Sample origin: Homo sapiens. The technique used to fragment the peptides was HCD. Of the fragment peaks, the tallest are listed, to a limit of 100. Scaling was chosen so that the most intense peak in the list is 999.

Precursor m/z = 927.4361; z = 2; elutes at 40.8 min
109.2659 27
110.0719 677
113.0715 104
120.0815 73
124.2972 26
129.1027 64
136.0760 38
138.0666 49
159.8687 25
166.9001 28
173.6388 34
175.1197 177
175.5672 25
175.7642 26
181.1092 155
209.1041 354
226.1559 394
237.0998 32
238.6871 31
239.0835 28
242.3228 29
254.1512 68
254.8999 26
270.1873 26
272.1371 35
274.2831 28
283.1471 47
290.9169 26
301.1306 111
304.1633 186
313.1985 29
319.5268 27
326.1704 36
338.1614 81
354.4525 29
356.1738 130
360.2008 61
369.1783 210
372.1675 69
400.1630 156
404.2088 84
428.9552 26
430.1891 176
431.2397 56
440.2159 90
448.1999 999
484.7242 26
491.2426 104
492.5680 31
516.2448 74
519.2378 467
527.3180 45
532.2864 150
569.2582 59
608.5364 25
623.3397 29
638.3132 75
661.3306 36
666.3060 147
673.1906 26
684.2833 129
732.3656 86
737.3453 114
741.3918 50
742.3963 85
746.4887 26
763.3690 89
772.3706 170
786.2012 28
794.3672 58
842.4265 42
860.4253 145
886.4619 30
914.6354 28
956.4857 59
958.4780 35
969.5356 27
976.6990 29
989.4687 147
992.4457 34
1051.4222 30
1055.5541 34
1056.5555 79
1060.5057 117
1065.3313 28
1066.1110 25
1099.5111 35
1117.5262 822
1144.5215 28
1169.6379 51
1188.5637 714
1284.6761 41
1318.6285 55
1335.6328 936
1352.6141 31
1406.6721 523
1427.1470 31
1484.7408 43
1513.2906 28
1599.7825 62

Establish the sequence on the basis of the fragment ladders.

Precursor at m/z 927.4361 and 2+, hence neutral mass 1852.858 Da.

y ladder as read from the C-terminus, with water plus a proton (19.018) as the base:
y1 175.1197: +156.1019 = R
y3 360.2008: +185.0811 = a gap that fits A + N, or G + Q (order open)
y4 431.2397: +71.0389 = A
y5 532.2864: +101.0467 = T
y6 661.3306: +129.0442 = E
y7 732.3656: +71.0350 = A
y8 860.4253: +128.0597 = Q
y9 989.4687: +129.0434 = E
y10 1060.5057: +71.0370 = A
y11 1117.5262: +57.0205 = G
y12 1188.5637: +71.0375 = A
y13 1335.6328: +147.0691 = F
y14 1406.6721: +71.0393 = A
From the last y ion to the intact peptide (MH+): 447.19 = an unresolved gap

Reading from the N-terminal end, the b series starts at a proton (1.007):
b? 448.1999: +447.1926 = an unresolved gap
b? 519.2378: +71.0379 = A
b? 666.3060: +147.0682 = F
b? 737.3453: +71.0393 = A
b? 794.3672: +57.0219 = G

These singly charged ions give only part of the sequence: [447.1926]AFAGAEQAETA[185.0811]R.

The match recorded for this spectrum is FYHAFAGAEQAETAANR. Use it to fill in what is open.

FYH accounts for the 447.1926 gap (calc. 447.191).
AN accounts for the 185.0811 gap (calc. 185.080).
The peptide's calculated mass is 1852.849 Da.

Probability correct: 0.99
Fragment assignments:
y1: 175.1197
y3: 360.2008
y4: 431.2397
y5: 532.2864
y6: 661.3306
y7: 732.3656
y8: 860.4253
y9: 989.4687
y10: 1060.5057
y11: 1117.5262
y12: 1188.5637
y13: 1335.6328
y14: 1406.6721
y15(2+): 772.3706
b3: 448.1999
b4: 519.2378
b5: 666.3060
b6: 737.3453
b7: 794.3672
y2-NH3: 272.1371
y11-H2O: 1099.5111
y15-H2O(2+): 763.3690
b3-H2O: 430.1891
a2: 283.1471
a4: 491.2426
a5: 638.3132
internal-HA-CO: 181.1092
internal-HA: 209.1041
internal-YH: 301.1306
internal-HAF: 356.1738
internal-YHA: 372.1675
imm(H): 110.0719
imm(F): 120.0815
imm(Y): 136.0760